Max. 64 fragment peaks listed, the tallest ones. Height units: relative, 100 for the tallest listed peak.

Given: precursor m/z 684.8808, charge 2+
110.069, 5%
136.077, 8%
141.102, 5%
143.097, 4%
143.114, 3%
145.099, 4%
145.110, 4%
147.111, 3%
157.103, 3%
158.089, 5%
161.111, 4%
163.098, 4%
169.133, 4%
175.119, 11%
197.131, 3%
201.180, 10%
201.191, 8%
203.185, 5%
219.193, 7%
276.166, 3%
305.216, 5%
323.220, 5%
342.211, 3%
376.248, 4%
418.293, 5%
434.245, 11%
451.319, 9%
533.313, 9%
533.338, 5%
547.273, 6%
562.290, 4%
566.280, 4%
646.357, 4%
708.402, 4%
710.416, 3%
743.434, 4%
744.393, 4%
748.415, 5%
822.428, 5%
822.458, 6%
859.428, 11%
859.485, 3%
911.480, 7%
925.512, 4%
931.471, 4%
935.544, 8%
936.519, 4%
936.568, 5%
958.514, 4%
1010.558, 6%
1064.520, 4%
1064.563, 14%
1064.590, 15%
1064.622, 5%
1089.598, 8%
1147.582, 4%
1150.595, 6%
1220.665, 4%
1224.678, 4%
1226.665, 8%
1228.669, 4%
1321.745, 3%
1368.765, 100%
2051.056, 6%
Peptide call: [iTRAQ8plex]-ELNSYVALR 99%
PTMs: an iTRAQ 8-plex tag on the N-terminus | Chemical formula: C54[13C]7H101N16[15N]O18 | Calculated monoisotopic mass: 1367.7716 Da | Bonds covered: 7 of 8 | Precursor neutral mass: 1367.747 Da | Order taken from the database: A7-L8
Labelled peaks:
1064.56: b7-NH3
175.12: y1
935.54: y8
136.08: immonium Y
911.48: b5
822.46: y7
1010.56: b6
748.42: b4
708.40: y6
342.21: y3-NH3

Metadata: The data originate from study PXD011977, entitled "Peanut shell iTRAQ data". Sample source (organism): Arachis hypogaea. Recorded for this sample: run type: fraction series; material: shell; extract: high-pH reversed-phase peptide fraction; itraq channels: mixed treatment conditions. The sample was digested using trypsin. What were the spectra measured on? TripleTOF 5600.